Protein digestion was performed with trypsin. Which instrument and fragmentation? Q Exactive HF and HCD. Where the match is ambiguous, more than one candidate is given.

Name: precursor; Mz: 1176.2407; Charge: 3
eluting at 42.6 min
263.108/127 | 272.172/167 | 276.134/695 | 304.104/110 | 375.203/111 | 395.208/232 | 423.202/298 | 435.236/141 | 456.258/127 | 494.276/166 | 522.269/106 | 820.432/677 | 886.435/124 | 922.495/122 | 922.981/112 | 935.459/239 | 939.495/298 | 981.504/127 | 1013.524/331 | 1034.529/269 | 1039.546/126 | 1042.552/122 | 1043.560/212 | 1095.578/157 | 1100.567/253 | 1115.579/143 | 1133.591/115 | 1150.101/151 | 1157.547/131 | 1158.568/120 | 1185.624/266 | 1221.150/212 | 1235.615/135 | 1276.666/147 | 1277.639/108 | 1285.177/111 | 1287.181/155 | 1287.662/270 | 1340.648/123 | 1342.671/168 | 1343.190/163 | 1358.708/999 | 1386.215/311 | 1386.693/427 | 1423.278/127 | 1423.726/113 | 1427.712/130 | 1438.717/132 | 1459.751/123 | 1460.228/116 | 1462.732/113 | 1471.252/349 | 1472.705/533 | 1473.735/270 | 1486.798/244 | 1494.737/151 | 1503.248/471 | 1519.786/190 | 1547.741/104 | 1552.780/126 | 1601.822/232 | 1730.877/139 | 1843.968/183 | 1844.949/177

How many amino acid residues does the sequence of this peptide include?
Residues: 32.

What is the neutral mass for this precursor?
By the relation M = (m/z − 1.00728) × 3, M is 3525.700 Da.

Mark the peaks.
272.172 → y2
276.134 → b3
395.208 → a4
423.202 → b4
435.236 → y3
494.276 → a5
522.269 → b5
820.432 → y7
922.495 → y16^2+
935.459 → y8
1034.529 → y9
1100.567 → y19^2+
1115.579 → y10-18
1133.591 → y10
1150.101 → y20^2+
1185.624 → y21^2+
1221.150 → y22^2+
1276.666 → y23-17^2+
1285.177 → y23^2+
1342.671 → y24^2+
1358.708 → y12
1386.215 → y25^2+
1486.798 → y13
1494.737 → y27-17^2+
1503.248 → y27^2+
1552.780 → y28^2+
1601.822 → y14
1730.877 → y15
1843.968 → y16

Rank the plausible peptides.
GFAFVSM(ox)SDQAAVDQILEDKPQVVDGQTVYPR [0.99]

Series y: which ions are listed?
y2, y3, y7, y8, y9, y10, y12, y13, y14, y15, y16, y19, y20, y21, y22, y23, y24, y25, y27 and y28.

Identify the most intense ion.
It is y12 at m/z 1358.708: the last 12 residues (PQVVDGQTVYPR), charge 1+.

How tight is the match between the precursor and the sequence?
By calculation the m/z is 1176.2435, which means an error of -2.4 ppm.

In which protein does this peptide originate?
RRM domain-containing protein (pdam_00019346, A0A3M6V0W7, Pocillopora damicornis), residues 54 to 85.